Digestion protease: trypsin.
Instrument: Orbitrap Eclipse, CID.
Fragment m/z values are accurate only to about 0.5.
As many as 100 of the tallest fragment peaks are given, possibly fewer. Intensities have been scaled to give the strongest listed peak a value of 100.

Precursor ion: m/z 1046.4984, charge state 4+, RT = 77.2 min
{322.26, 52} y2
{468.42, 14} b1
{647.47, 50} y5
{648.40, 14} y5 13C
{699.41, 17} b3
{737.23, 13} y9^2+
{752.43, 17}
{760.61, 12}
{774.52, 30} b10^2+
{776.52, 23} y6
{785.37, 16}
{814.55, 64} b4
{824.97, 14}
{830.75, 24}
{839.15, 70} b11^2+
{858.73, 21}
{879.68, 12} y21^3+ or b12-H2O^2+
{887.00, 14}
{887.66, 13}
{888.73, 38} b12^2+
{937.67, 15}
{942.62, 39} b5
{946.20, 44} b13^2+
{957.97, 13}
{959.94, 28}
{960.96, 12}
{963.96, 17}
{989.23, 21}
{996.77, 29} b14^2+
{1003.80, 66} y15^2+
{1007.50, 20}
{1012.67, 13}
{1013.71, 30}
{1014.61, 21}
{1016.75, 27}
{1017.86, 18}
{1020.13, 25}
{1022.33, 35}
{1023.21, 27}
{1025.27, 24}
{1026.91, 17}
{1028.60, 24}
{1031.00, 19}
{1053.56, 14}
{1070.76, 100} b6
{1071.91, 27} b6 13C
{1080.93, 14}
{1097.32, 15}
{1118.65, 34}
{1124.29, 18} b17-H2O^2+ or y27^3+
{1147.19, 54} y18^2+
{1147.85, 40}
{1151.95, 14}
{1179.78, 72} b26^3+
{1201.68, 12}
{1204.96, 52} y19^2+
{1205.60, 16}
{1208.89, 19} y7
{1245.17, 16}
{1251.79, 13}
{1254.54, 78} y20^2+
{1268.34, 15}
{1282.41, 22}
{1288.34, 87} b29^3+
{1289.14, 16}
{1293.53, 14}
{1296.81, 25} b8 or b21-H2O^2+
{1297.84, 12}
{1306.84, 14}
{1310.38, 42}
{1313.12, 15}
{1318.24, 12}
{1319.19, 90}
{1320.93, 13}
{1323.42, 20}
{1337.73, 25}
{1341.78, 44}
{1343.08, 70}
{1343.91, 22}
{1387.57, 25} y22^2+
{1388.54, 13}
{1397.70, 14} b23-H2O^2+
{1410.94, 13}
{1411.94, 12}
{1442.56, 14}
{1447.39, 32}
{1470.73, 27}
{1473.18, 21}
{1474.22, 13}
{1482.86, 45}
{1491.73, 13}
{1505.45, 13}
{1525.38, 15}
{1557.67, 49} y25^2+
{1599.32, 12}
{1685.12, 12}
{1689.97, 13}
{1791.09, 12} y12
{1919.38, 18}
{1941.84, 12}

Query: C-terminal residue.
The residue is arginine (R).

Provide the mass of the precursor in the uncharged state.
The calculation (m/z − 1.00728) × 4 returns 4181.964 Da.

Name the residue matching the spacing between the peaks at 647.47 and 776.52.
Gap: 129.05 | Match: glutamate (E) | Residue mass: 129.04

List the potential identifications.
(tmtpro)-YC(cam)ADQQPENHEVDTSVSGAGC(cam)TTYK(tmtpro)EPLDFR
Assignment confidence: secure
Could also be: none